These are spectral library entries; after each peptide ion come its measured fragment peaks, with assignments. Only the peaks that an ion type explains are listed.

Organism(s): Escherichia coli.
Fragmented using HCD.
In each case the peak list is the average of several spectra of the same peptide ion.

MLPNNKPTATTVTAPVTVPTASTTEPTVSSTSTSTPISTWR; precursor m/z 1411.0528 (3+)
326.145 7 internal PNN
361.198 8 y2
462.245 6 y3
549.277 19 y4
698.364 5 b6
759.414 57 y6
860.461 17 y7
947.494 15 y8
967.492 7 b9
1048.540 12 y9
1135.574 16 y10
1236.621 12 y11
1268.667 14 b12
1323.653 18 y12
1369.710 10 b13
1422.737 8 b14-H2O
1423.733 8 b14-NH3
1440.750 48 b14
1509.751 7 y14
1636.867 8 b16
1707.854 100 y16
1819.953 8 b18-NH3
1937.945 14 y18
2038.986 7 y19
2126.023 13 y20
Probability correct: 0.99

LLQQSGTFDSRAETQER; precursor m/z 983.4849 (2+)
175.119 56 y1
199.181 10 a2
227.175 10 b2
257.125 13 internal QQ
355.234 13 b3
483.293 9 b4
488.744 61 y8++
533.268 38 y4
570.326 8 b5
733.349 15 y6
861.891 9 y15-NH3++
870.405 9 y15++
959.460 14 y8-NH3
974.485 65 prec-H2O++
974.979 89 prec-NH3++
976.481 100 y8
990.490 28 b9
1074.480 9 y9-NH3
1221.557 9 y10-NH3
1379.620 12 y12-NH3
1433.703 18 b13
1466.655 19 y13-NH3
1791.859 27 b16
Probability correct: 0.99

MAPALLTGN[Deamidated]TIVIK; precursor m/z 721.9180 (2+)
104.053 19 Imm-M
129.102 54 y1-H2O
130.087 35 y1-NH3
147.113 69 y1
175.090 33 a2
203.085 19 b2
240.135 17 internal APA
260.197 40 y2
282.181 100 internal PAL
300.136 18 b3
359.266 29 y3
371.175 14 b4
375.151 12 internal TGN[Deamidated]T
395.266 16 internal PALL
472.350 13 y4
573.398 26 y5
688.427 11 y6
745.449 21 y7
846.495 41 y8
959.579 26 y9
1072.668 14 y10
1143.707 12 y11
Probability correct: 0.99

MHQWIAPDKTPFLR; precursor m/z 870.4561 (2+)
175.120 17 y1
241.113 10 a2
245.131 7 internal PF
266.126 11 internal HQ
269.108 100 b2
315.146 10 internal QW
379.157 7 b3-H2O
380.143 7 b3-NH3
397.168 93 b3
428.225 12 internal QWI
532.327 13 y4
555.254 10 a4
583.248 33 b4
633.378 7 y5
668.338 9 a5
696.332 26 b5
727.403 12 y12-H2O++
727.902 25 y12-NH3++
736.411 20 y12++
761.473 35 y6
767.370 24 b6
804.939 17 y13++
861.947 13 prec-NH3++
973.552 91 y8
1044.590 96 y9
1157.676 53 y10
1343.759 61 y11
1454.792 20 y12-NH3
1471.814 26 y12
Probability correct: 0.99